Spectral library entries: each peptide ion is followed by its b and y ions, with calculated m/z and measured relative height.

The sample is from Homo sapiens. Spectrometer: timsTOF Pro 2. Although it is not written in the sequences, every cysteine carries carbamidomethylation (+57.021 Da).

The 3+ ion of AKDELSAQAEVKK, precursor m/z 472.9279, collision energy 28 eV
275.208  36 "y(2)"
351.711  69 "y(6)^2"
374.276  59 "y(3)"
387.229  52 "y(7)^2"
430.745  40 "y(8)^2"
444.209  35 "b(4)"
487.287  58 "y(9)^2"
503.319  34 "y(4)"
551.809  16 "y(10)^2"
557.293  23 "b(5)"
574.356  100 "y(5)"
609.322  40 "y(11)^2"
644.325  65 "b(6)"
673.370  32 "y(12)^2"
702.414  27 "y(6)"
715.362  21 "b(7)"
773.452  27 "y(7)"
843.421  43 "b(8)"
860.484  35 "y(8)"
973.568  25 "y(9)"
1142.569  10 "b(11)"

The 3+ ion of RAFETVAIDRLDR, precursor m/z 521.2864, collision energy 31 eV
479.277  80 "y(8)^2"
502.264  83 "b(9)^2"
504.257  60 "b(4)"
529.801  59 "y(9)^2"
594.323  53 "y(10)^2"
605.304  39 "b(5)"
667.857  100 "y(11)^2"
694.370  53 "b(12)^2"
703.375  46 "y(12)^2"
704.373  41 "b(6)"
775.410  41 "b(7)"
787.442  37 "y(6)"
858.479  37 "y(7)"
888.494  21 "b(8)"

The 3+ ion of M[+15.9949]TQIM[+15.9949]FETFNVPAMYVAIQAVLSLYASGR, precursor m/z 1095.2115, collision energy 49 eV
390.210  40 "y(4)"
639.364  56 "y(12)^2"
753.389  100 "y(7)"
1036.579  39 "y(10)"
1161.495  71 "b(9)"
1275.538  48 "b(10)"

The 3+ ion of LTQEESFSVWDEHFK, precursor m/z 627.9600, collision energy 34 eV
431.240  53 "y(3)"
560.283  67 "y(4)"
601.283  58 "b(5)"
675.310  72 "y(5)"
770.341  84 "y(12)^2"
835.383  67 "b(7)"
861.389  79 "y(6)"
868.384  68 "b(14)^2"
922.415  89 "b(8)"
960.457  46 "y(7)"
1047.489  100 "y(8)"
1281.590  59 "y(10)"

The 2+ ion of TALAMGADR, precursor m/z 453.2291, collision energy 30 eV
290.146  22 "y(2)"
357.213  11 "b(4)"
361.183  13 "y(3)"
418.204  35 "y(4)"
549.245  42 "y(5)"
620.282  100 "y(6)"
733.366  93 "y(7)"
804.403  20 "y(8)"

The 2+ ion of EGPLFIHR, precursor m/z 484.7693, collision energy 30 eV
312.178  19 "y(2)"
425.262  68 "y(3)"
572.330  100 "y(4)"
685.414  67 "y(5)"
782.467  58 "y(6)"
794.420  26 "b(7)"
839.489  22 "y(7)"

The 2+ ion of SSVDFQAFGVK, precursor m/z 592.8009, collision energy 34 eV
389.167  67 "b(4)"
450.271  19 "y(4)"
521.308  50 "y(5)"
649.367  46 "y(6)"
796.435  100 "y(7)"
911.462  52 "y(8)"
1010.531  42 "y(9)"
1097.563  50 "y(10)"

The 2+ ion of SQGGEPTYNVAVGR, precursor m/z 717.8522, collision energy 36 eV
232.140  41 "y(2)"
331.209  58 "y(3)"
459.183  27 "b(5)"
501.314  40 "y(5)"
556.236  54 "b(6)"
615.357  79 "y(6)"
778.421  74 "y(7)"
820.347  23 "b(8)"
879.468  43 "y(8)"
934.390  69 "b(9)"
976.521  100 "y(9)"
1033.458  60 "b(10)"
1104.496  43 "b(11)"
1105.564  37 "y(10)"
1162.585  47 "y(11)"
1219.607  40 "y(12)"

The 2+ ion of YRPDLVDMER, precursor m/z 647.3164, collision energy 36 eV
320.172  70 "b(2)"
435.202  61 "y(3)"
645.336  64 "b(5)"
649.297  59 "y(5)"
744.404  43 "b(6)"
762.381  69 "y(6)"
859.431  100 "b(7)"
974.461  52 "y(8)"
990.471  24 "b(8)"
1119.514  49 "b(9)"